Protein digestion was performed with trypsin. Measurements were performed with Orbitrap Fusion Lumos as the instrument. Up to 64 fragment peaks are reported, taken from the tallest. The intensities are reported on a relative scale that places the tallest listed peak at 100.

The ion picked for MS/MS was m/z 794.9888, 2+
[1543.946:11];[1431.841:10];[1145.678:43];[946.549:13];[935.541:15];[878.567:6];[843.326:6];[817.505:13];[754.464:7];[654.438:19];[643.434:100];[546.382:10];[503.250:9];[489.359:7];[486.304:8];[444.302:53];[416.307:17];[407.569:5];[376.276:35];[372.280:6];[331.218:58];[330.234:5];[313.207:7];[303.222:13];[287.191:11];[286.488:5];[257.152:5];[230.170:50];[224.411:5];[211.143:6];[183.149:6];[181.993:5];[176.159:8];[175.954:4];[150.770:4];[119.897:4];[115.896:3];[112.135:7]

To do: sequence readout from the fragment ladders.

Charge 2+ and m/z 794.9888 put the neutral mass of the precursor at 1587.963 Da.

y series, C-terminal end first, starting from the mass of water plus a proton (19.018):
y1 376.276: +357.258 = K(+229.16)
y2 489.359: +113.083 = L/I
y3 546.382: +57.023 = G
y4 643.434: +97.052 = P
y6 935.541: +292.107 = possibly E + Y
y8 1145.678: +210.137 = possibly L/I + P
The last y ion falls 443.29 short of MH+, which corresponds to possibly L/I + T, after taking off the terminal +229.16

The b ions, taken from the N-terminus, build up from a proton (1.007):
b1 331.218: +330.211 = T with the terminal +229.16
b2 444.302: +113.084 = L/I
b4 654.438: +210.136 = possibly L/I + P
b5 817.505: +163.067 = Y
b6 946.549: +129.044 = E

Combined: [+229.1629]-TL(210.136 Da)YEPGLK[+229.1629]. These steps give only the mass of each gap. I and L are not distinguished.

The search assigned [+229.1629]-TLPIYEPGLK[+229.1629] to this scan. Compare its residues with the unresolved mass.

210.136 Da is PI, whose residues add up to 210.137.
Whole peptide: calculated 1587.964 Da, measured 1587.963.

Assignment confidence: very strong, 99%
Peaks accounted for: 183.149 [LP-CO internal] | 211.143 [LP internal] | 230.170 [intact tag] | 303.222 [a1] | 331.218 [b1] | 376.276 [y1] | 416.307 [a2] | 444.302 [b2] | 489.359 [y2] | 503.250 [PIYE internal] | 546.382 [y3] | 643.434 [y4] | 654.438 [b4] | 754.464 [y5-H2O] | 817.505 [b5] | 935.541 [y6] | 946.549 [b6] | 1145.678 [y8]